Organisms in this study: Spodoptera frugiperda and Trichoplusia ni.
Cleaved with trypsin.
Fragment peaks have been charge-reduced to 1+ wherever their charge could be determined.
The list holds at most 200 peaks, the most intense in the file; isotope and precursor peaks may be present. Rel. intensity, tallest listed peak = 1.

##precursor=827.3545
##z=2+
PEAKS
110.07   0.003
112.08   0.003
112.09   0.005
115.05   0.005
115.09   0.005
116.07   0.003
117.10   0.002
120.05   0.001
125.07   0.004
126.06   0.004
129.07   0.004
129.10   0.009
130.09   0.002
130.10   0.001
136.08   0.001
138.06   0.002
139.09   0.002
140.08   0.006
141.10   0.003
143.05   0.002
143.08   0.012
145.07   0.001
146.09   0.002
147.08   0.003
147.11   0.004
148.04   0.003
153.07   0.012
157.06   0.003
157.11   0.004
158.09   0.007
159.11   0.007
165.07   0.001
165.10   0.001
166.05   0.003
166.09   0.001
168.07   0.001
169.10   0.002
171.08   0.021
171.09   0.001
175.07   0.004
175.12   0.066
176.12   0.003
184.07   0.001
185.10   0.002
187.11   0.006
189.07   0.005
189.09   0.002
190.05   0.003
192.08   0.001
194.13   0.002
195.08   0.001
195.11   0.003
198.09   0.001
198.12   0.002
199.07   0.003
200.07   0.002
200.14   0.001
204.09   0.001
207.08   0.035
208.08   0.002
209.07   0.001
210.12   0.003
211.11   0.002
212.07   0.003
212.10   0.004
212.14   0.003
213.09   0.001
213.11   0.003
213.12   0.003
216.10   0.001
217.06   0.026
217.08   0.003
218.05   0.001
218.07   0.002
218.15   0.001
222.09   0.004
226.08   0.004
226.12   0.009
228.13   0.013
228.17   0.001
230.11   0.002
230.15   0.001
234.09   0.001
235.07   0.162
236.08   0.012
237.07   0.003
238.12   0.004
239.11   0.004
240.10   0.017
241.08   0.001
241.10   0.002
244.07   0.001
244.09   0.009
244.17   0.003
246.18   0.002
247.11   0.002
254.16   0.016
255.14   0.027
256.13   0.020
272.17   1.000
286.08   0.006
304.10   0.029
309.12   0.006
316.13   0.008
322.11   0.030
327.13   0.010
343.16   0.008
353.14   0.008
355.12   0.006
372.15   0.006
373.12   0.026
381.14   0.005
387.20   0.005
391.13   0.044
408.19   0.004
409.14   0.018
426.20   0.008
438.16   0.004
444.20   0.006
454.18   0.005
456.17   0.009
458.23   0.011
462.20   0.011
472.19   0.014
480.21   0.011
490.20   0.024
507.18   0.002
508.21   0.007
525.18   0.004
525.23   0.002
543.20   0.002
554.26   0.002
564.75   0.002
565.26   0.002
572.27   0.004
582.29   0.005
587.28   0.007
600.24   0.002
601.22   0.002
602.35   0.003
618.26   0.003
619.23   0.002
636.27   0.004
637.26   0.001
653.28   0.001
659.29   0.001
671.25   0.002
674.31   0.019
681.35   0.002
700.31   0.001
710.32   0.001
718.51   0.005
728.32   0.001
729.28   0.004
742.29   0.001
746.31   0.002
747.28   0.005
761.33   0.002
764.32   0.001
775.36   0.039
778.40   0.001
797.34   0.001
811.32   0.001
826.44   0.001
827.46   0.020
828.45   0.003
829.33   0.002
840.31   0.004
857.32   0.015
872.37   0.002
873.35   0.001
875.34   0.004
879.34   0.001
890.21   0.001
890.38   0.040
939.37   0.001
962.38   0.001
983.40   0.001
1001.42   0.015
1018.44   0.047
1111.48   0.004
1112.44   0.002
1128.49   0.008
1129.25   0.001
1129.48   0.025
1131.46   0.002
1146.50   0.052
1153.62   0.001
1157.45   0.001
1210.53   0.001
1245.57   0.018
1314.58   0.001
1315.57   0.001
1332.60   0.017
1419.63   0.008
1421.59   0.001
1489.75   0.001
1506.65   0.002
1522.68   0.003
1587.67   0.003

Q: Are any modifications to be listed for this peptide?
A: Yes. On the peptide: oxidation on M1.

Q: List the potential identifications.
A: M[Oxidation]SSSVQQDTSEADPR
How sure: 0.99

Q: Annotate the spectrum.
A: 112.09 [imm R-NH3]; 120.05 [a_1]; 147.08 [int. SS-CO]; 157.06 [int. SS-H2O]; 157.11 [y_1-H2O]; 158.09 [y_1-NH3]; 159.11 [int. SV-CO]; 169.10 [int. SV-H2O]; 171.08 [b_2-CH4SO]; 175.07 [int. SS]; 175.12 [y_1]; 176.12 [y_1 isotope]; 187.11 [int. SV]; 189.09 [int. TS]; 199.07 [int. DT-H2O]; 200.14 [int. VQ-CO]; 207.08 [a_2]; 208.08 [a_2 isotope]; 213.09 [int. DP]; 216.10 [int. QD-CO]; 217.06 [b_2-H2O]; 217.08 [int. DT]; 218.07 [b_2-H2O isotope]; 228.13 [int. VQ]; 235.07 [b_2]; 236.08 [b_2 isotope]; 244.09 [int. QD]; 254.16 [y_2-H2O]; 255.14 [y_2-NH3]; 272.17 [y_2]; 304.10 [b_3-H2O]; 322.11 [b_3]; 372.15 [int. QQD]; 387.20 [y_3]; 391.13 [b_4-H2O]; 409.14 [b_4]; 458.23 [y_4]; 480.21 [a_5]; 490.20 [b_5-H2O]; 508.21 [b_5]; 564.75 [y_10-H2O(2+)]; 572.27 [b_6-CH4SO]; 587.28 [y_5]; 618.26 [b_6-H2O]; 636.27 [b_6]; 674.31 [y_6]; 710.32 [y_13(2+)]; 746.31 [b_7-H2O]; 764.32 [b_7]; 775.36 [y_7]; 872.37 [y_8-H2O]; 873.35 [y_8-NH3]; 890.38 [y_8]; 962.38 [b_9-H2O]; 1001.42 [y_9-NH3]; 1018.44 [y_9]; 1128.49 [y_10-H2O]; 1129.48 [y_10-NH3]; 1146.50 [y_10]; 1245.57 [y_11]; 1314.58 [y_12-H2O]; 1315.57 [y_12-NH3]; 1332.60 [y_12]; 1419.63 [y_13]; 1506.65 [y_14]

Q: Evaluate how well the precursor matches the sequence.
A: theoretical_mz=827.3547; error=-0.2 ppm.

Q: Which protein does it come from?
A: Structural maintenance of chromosomes protein (SFRICE_007152, A0A2H1V4J8, Spodoptera frugiperda), residues 753 to 767; it is shared, with other genes numbering 1.

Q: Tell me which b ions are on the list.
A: b2, b3, b4, b5, b6 and b7.

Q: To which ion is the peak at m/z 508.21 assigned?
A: m/z 508.21 represents b_5, namely the first 5 residues (MSSSV), charge 1+.